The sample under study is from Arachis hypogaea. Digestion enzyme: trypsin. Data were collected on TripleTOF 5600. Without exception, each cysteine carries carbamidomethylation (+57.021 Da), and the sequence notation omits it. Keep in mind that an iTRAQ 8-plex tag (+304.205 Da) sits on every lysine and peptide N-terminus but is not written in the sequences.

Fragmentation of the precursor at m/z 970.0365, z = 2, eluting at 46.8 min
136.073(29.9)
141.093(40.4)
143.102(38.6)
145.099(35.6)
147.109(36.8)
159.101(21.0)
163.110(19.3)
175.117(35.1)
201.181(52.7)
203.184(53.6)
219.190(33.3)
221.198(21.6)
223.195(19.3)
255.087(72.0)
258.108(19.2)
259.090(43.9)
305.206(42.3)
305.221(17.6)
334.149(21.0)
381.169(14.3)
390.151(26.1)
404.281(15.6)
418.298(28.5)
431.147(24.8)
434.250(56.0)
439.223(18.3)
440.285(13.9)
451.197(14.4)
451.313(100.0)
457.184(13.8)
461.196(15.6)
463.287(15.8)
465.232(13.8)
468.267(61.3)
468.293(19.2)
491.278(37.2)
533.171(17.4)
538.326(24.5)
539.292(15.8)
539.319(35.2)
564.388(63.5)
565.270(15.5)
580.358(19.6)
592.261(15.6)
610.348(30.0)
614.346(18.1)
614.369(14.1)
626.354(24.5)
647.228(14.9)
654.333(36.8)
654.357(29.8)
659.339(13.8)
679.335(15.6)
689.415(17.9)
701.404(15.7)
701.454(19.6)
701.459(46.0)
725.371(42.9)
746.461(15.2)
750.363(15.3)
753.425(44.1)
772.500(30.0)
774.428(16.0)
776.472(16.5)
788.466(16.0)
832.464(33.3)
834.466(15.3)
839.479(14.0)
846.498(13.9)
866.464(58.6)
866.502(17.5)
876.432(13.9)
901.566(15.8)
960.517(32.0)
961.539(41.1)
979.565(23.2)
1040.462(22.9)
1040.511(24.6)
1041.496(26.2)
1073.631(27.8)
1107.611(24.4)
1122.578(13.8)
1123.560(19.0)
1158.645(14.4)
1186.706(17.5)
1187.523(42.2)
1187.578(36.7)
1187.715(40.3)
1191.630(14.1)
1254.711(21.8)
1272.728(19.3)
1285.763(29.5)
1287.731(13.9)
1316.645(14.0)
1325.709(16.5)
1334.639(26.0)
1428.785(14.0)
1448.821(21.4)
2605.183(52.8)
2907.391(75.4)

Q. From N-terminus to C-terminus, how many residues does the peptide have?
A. It has 15 residues.

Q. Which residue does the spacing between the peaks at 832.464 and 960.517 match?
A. A difference of 128.053 is observed; it matches glutamine (Q), residue mass 128.059.

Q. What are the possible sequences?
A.
#1 EGYVLLQFAPAIASR | probable, 90%

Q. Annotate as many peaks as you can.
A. {"Y immonium": 136.073, "y1": 175.117, "b1": 434.250, "a2": 463.287, "b2": 491.278, "y6": 614.369, "a3": 626.354, "b3": 654.333, "y14(2+)": 753.425, "y8": 832.464, "b5": 866.502, "y9": 960.517, "precursor-17(2+)": 961.539, "b6": 979.565, "y10": 1073.631, "y11": 1186.706, "b8": 1254.711, "y12": 1285.763, "y13": 1448.821}